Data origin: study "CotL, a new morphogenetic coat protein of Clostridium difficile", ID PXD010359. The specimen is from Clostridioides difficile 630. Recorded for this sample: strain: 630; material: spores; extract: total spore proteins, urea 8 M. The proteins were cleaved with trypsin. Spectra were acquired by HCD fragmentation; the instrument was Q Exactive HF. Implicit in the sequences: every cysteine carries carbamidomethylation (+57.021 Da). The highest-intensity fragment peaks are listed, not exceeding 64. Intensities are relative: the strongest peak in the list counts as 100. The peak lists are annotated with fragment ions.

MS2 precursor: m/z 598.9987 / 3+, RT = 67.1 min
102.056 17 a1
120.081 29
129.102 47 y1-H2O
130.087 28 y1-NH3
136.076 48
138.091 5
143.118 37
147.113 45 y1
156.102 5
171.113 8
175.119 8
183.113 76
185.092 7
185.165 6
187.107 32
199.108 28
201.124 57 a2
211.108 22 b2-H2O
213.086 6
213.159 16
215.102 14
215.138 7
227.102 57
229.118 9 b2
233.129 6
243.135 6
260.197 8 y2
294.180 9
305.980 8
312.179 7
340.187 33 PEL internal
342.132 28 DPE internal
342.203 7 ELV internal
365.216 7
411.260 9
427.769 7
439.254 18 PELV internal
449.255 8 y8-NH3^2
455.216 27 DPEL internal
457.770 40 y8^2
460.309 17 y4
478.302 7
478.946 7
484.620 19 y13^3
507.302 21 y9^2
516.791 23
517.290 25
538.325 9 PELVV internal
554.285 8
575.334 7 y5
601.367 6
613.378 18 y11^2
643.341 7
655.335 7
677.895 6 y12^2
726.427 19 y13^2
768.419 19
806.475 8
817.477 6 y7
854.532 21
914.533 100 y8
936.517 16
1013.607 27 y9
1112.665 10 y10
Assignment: EVDPELVVPNKDLSIK (99%)
PTMs: none
Chemical formula: C80H135N19O27
Explained intensity: 52%
Bond coverage: 12 of 15
Taxon: Clostridioides difficile
Precursor neutral mass: 1793.974 Da
Order taken from the database: E1-V2, N10-K11, L13-S14